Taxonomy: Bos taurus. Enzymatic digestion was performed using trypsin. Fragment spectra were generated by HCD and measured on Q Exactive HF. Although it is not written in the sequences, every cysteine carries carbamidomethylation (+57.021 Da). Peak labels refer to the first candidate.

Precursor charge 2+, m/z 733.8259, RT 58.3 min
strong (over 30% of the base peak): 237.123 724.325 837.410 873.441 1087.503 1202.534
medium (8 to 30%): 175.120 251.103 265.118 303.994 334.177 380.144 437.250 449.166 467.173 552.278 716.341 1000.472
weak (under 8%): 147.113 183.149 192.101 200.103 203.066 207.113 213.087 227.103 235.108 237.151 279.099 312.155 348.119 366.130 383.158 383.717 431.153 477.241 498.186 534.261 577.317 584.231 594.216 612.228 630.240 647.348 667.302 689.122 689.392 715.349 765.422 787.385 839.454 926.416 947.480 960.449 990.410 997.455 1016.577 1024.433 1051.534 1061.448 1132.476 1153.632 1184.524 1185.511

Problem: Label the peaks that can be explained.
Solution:
175.120  y1
203.066  int(DS)
237.123  a2
251.103  int(SY)
265.118  b2
279.099  int(YD)
334.177  int(YLG)
348.119  int(YDS-H2O)
366.130  int(YDS)
380.144  b3
437.250  y3
449.166  b4-H2O
467.173  b4
534.261  y4-H2O
552.278  y4
612.228  b5-H2O
630.240  b5
667.302  y5
724.325  y6
837.410  y7
1000.472  y8
1087.503  y9
1184.524  y10-H2O
1185.511  y10-NH3
1202.534  y10

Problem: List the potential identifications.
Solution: TYDSYLGDDYVR (prob. 0.99)

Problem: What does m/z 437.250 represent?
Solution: The ion y3 gives the peak at m/z 437.250; it corresponds to the last 3 residues (YVR), charge 1+.

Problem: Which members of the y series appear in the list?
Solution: y1, y3, y4, y5, y6, y7, y8, y9 and y10.

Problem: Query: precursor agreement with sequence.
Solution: The calculated m/z comes out at 733.8253, for an error of +0.8 ppm.